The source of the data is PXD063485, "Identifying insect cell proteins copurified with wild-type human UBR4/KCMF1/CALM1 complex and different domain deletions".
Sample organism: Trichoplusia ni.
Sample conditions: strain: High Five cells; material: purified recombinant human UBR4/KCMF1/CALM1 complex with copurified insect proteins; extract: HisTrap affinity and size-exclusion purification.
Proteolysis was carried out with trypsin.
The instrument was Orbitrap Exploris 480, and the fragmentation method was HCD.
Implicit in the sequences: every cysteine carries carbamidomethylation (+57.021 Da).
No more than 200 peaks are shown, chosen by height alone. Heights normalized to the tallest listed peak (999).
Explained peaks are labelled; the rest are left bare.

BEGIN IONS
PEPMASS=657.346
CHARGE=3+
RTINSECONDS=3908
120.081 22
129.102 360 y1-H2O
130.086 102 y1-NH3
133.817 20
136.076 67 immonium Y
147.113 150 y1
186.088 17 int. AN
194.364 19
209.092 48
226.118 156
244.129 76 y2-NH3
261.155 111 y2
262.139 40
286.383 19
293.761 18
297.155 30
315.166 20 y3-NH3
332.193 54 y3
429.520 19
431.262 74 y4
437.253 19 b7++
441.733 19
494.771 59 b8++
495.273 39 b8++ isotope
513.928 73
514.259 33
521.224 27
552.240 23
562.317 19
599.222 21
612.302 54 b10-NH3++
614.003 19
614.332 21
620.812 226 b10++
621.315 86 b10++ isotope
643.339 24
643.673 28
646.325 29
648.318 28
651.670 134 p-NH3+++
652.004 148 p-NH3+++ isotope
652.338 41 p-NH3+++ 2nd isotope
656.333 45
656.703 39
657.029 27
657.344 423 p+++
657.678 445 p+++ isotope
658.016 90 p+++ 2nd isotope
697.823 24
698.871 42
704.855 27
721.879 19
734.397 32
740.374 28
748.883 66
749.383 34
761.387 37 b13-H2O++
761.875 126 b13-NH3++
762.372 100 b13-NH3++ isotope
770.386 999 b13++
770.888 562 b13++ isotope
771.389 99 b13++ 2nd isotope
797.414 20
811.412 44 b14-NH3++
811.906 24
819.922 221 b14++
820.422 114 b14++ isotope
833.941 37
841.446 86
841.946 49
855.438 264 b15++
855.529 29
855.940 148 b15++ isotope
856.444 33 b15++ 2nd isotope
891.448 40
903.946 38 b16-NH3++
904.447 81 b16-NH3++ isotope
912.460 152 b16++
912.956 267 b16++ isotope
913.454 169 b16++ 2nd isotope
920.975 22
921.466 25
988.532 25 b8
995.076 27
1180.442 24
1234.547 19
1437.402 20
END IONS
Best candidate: [Carbamyl]-AYVRLARDHDALDVANK (confidence 0.85); anything else (confidence 0.15)
Elemental formula: C84H136N28O27
Matched intensity: 80%
Backbone bonds with an ion: 7 of 16
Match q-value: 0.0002
From protein: 60S ribosomal protein L23a (LOC113507000, A0A7E5WZK0)
Position in protein: 278-294
Taxon: Trichoplusia ni
Precursor neutral mass: 1969.016 Da
Residues whose order the peaks leave open: A1-R7, H9-D10, A11-D13